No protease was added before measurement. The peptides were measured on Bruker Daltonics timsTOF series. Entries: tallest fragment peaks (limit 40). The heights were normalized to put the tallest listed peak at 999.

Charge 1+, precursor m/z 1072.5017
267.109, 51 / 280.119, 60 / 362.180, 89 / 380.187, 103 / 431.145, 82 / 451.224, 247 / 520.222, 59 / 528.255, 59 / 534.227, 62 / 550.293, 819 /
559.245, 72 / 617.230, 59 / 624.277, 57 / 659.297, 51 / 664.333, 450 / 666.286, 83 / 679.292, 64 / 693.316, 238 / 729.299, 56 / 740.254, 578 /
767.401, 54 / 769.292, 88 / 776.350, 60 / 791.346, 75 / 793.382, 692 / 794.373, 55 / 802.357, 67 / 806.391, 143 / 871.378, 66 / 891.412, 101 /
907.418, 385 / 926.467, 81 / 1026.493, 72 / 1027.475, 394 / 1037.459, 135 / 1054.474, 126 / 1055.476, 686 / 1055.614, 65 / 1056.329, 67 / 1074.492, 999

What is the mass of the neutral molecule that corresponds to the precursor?
With 1.00728 as the proton mass, (m/z − 1.00728) × 1 = 1071.494 Da.

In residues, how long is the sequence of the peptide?
9 residues.

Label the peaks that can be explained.
280.119 y2
693.316 y6
806.391 y7
267.109 b2
380.187 b3
451.224 b4
550.293 b5
664.333 b6
793.382 b7
907.418 b8
776.350 b7-NH3
1054.474 precursor-H2O
1055.476 precursor-NH3
794.373 b7+i

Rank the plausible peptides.
HEIAVNENF
Confidence in the match: secure, 99%

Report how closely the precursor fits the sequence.
The error is -3.8 ppm relative to the theoretical m/z of 1072.5058.